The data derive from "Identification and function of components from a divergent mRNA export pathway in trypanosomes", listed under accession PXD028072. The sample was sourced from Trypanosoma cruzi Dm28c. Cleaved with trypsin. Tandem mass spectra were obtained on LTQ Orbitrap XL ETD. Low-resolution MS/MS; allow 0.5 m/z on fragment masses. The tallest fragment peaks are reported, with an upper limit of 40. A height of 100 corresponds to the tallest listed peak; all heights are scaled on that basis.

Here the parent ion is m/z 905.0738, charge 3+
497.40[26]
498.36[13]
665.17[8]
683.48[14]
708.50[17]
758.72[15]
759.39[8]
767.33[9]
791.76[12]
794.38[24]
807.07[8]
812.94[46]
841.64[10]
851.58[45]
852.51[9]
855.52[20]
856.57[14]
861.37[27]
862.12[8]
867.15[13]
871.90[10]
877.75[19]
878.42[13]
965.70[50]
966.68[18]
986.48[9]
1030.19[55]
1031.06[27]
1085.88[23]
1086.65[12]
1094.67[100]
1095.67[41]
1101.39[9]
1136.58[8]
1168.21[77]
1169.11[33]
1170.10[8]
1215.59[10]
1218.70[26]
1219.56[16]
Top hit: GGYTM[Oxidation]EEDLNATSLNDMGDSVPKPR, probability 99%
Modified residues: oxidation on M5 | Chemical formula: C111H177N31O44S2 | Monoisotopic mass: 2712.2007 Da | Explained intensity: 61% | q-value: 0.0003 | Protein's organism: Trypanosoma cruzi | Precursor neutral mass: 2712.200 Da | Residues whose order the peaks leave open: G1-Y3, D8-L9, A11-T12, G18-D19, S20-V21, P22-R25
Marked peaks: y(4) 497.40, y(12)++ 665.17, y(6) 683.48, y(13)++ 708.50, y(15)++ 794.38, b(15)++ 807.07, y(22)+++ 812.94, y(16)++ 851.58, y(8) 855.52, y(8) isotope 856.57, y(18)++ 965.70, y(9) 986.48, y(19)++ 1030.19, y(20)++ 1094.67, y(10) 1101.39, y(21)++ 1168.21, y(11) 1215.59, y(22)++ 1218.70